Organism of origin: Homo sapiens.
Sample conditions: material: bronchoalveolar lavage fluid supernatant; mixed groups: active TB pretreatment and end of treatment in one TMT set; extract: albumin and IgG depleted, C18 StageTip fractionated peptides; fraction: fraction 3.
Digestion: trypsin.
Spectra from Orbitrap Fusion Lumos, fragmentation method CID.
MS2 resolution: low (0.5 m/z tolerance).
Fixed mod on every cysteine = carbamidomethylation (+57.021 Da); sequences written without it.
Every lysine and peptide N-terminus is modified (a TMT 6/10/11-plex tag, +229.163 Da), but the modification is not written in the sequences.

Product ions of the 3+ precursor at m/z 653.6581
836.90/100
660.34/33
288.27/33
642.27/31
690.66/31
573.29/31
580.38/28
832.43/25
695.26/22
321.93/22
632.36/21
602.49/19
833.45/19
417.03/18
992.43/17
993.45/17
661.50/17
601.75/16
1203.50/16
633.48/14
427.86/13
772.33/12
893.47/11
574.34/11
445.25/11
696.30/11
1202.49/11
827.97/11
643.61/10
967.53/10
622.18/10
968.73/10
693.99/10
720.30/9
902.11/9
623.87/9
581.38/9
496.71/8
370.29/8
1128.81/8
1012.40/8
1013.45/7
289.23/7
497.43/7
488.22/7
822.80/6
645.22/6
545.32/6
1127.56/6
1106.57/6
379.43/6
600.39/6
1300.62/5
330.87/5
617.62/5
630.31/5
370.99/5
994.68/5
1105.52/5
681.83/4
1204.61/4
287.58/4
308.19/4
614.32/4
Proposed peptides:
1) SQQSPPLCHDYELR	99%
Explained intensity: 51%
From protein: Mucin-5B (MUC5B, Q9HC84)
Protein positions: 1410-1423
Protein's organism: Homo sapiens
Observed mass: 1957.952 Da
Peptide ends: one end was not made by the enzyme
Residues the ladder does not order: S1-Q2, L13-R14
Ion assignments: 288.27 (y2), 427.86 (b6^2 or y10-H2O^3), 445.25 (b2), 496.71 (y7^2), 545.32 (a3), 573.29 (b3), 574.34 (b3 iso1), 580.38 (y4), 581.38 (y4 iso1), 601.75 (y9^2), 623.87 (b9-H2O^2), 632.36 (a4), 642.27 (b4-H2O), 660.34 (b4), 661.50 (b4 iso1), 690.66 (b10^2), 693.99 (y11^2), 695.26 (y5), 696.30 (y5 iso1), 772.33 (b11^2), 832.43 (y6), 967.53 (b7), 992.43 (y7), 1105.52 (y8), 1127.56 (b8), 1202.49 (y9)